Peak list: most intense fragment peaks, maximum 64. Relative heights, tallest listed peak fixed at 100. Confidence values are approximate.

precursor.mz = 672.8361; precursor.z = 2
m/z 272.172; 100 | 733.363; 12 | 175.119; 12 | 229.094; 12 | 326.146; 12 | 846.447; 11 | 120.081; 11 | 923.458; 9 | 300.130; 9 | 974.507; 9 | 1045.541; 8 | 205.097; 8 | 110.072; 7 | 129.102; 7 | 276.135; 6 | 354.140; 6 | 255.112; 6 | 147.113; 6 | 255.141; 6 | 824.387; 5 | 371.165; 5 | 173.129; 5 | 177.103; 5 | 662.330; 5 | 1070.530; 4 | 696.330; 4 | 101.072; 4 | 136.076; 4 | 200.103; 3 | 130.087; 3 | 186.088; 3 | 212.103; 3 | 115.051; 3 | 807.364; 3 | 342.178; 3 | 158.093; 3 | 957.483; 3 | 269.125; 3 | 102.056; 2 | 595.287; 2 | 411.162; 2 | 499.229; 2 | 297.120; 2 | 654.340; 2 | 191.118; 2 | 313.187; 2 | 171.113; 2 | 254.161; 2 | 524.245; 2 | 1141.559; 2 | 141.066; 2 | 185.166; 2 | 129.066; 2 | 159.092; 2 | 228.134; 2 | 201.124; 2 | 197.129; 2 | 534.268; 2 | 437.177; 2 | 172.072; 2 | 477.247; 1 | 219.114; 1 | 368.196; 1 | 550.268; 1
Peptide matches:
1) GGNAAQLAQFDPR [99%]
Modified residues: none; Error: -0.4 ppm; Explained intensity: 65%; Cleavages seen: 10 of 12; Protein match: Glycerol-3-phosphate dehydrogenase [NAD(+)], cytoplasmic (GPD1, P21695); Protein's organism: Homo sapiens; Precursor neutral mass: 1343.658 Da
Annotated peaks:
* 175.119 = y1
* 272.172 = y2
* 534.268 = y4
* 662.330 = y5
* 733.363 = y6
* 846.447 = y7
* 974.507 = y8
* 1045.541 = y9
* 115.051 = b2
* 229.094 = b3
* 300.130 = b4
* 371.165 = b5
* 499.229 = b6
* 158.093 = y1-17
* 254.161 = y2-18
* 255.141 = y2-17
* 957.483 = y8-17
* 354.140 = b5-17
* 595.287 = b7-17
* 172.072 = internal GN
* 186.088 = internal NA
* 200.103 = internal AQ
* 276.135 = internal QF
* 313.187 = internal AQL
* 101.072 = immonium Q
* 120.081 = immonium F

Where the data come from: Sample organism: Homo sapiens. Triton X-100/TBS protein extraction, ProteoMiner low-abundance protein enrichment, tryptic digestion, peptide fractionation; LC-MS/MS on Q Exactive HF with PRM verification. The sample: material: kidney tissue; method: LC-MS/MS, Q Exactive HF. The technique used to fragment the peptides was HCD.